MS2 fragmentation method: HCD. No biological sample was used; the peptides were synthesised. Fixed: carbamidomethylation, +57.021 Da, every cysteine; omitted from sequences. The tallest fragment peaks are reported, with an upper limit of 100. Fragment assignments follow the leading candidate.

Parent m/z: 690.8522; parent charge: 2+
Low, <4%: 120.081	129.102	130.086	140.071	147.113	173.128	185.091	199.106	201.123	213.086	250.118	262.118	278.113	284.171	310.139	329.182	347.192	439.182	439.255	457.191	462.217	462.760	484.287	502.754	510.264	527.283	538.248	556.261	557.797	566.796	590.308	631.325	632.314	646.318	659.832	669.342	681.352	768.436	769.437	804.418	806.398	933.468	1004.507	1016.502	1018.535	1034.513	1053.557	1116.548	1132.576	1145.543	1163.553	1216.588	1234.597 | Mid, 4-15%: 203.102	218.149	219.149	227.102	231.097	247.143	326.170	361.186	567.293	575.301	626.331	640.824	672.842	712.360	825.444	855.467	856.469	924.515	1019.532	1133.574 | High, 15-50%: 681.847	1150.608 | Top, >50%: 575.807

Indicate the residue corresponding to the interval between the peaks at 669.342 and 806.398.
The two peaks differ by 137.056; this matches histidine (H), residue mass 137.059.

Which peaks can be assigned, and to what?
129.10 is y1-H2O | 130.09 is y1-NH3 | 147.11 is y1 | 199.11 is int TP | 201.12 is y2-NH3 | 203.10 is a2 | 213.09 is b2-H2O | 218.15 is y2 | 227.10 is int PE | 231.10 is b2 | 310.14 is b3-H2O | 326.17 is int PEV | 329.18 is y3-H2O | 347.19 is y3 | 439.18 is b4-H2O | 439.26 is int PEVL | 457.19 is b4 | 462.22 is y4 | 462.76 is y8++ | 527.28 is y9++ | 538.25 is b5-H2O | 556.26 is b5 | 566.80 is y10-H2O++ | 567.29 is y10-NH3++ | 575.30 is y5 | 575.81 is y10++ | 626.33 is y11++ | 669.34 is b6 | 681.85 is precursor-H2O++ | 712.36 is y6 | 806.40 is b7 | 825.44 is y7 | 924.52 is y8 | 1016.50 is b9-H2O | 1034.51 is b9 | 1053.56 is y9 | 1133.57 is y10-NH3 | 1145.54 is b10-H2O | 1150.61 is y10 | 1163.55 is b10 | 1216.59 is b11-H2O | 1234.60 is b11

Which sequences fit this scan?
1. ETPEVLHLDEAK (confidence 99%)
Likely interfering peptide: VFNYSGNLSIHK (2+, m/z 689.86): 247.14 is b2 | 284.17 is y2 | 361.19 is b3 | 484.29 is y4 | 768.44 is y7 | 855.47 is y8 | 1018.54 is y9 | 1132.58 is y10